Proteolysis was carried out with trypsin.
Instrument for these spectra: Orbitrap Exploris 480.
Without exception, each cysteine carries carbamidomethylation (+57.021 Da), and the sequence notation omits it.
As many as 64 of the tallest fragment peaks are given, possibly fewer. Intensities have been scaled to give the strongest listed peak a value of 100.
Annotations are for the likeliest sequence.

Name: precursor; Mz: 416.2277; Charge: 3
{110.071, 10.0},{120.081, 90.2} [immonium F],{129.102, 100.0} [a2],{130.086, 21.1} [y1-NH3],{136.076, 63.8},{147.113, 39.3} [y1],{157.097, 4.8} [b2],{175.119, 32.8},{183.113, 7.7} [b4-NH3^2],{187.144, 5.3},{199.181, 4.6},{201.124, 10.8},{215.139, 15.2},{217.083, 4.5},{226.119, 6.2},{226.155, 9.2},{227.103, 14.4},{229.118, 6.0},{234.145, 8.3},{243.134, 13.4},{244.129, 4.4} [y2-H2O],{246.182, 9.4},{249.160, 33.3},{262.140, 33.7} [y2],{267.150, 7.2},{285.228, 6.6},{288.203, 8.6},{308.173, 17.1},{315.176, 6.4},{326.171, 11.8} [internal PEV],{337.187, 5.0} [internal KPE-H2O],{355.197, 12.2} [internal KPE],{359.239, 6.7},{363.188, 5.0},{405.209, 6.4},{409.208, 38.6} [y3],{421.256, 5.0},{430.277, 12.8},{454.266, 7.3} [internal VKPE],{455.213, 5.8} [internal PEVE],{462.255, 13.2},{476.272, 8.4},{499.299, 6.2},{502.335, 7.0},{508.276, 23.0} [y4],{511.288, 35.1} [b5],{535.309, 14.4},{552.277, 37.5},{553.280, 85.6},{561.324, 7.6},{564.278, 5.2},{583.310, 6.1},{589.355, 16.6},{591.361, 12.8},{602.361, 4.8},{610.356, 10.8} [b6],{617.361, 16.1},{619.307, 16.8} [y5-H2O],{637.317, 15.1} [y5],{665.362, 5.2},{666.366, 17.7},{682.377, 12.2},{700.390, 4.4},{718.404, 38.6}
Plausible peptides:
1. GVKPEVEVFDK 99%
Modified residues: none | Molecular formula: C57H91N13O18 | Calculated monoisotopic mass: 1245.6605 Da | Intensity explained: 43% | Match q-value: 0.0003 | Precursor neutral mass: 1245.661 Da